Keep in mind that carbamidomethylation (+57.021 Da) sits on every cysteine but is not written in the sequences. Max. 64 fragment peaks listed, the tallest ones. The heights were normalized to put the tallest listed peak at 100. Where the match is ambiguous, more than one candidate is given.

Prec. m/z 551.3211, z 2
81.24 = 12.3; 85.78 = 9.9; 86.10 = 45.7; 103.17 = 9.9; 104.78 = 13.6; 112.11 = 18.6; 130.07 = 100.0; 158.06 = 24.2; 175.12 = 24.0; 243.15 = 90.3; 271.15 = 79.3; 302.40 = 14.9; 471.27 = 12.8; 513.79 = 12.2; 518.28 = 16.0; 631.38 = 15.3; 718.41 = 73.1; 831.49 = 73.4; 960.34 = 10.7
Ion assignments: 175.12 is y1, 631.38 is y5, 718.41 is y6, 831.49 is y7, 158.06 is b1, 271.15 is b2, 471.27 is b4, 130.07 is a1, 243.15 is a2, 86.10 is imm L/I
Best candidate: [Delta:H(2)C(2)]-MLISILTER
Confidence: 90%
Calculated mass: 1100.6264 Da; Cleavages seen: 5 of 8; From protein: Annexin A3 (ANXA3, P12429); Location: 40-48; Species: Homo sapiens

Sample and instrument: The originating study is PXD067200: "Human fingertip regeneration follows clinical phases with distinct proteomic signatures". The biological source of the sample is Homo sapiens. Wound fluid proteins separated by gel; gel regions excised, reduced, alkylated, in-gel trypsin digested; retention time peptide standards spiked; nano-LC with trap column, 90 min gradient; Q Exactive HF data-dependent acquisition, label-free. Sample details: material: wound fluid; clinical group: fingertip amputation wound; treatment: silicone finger cap. The protein sample was treated with trypsin for digestion. The data come from Q Exactive HF.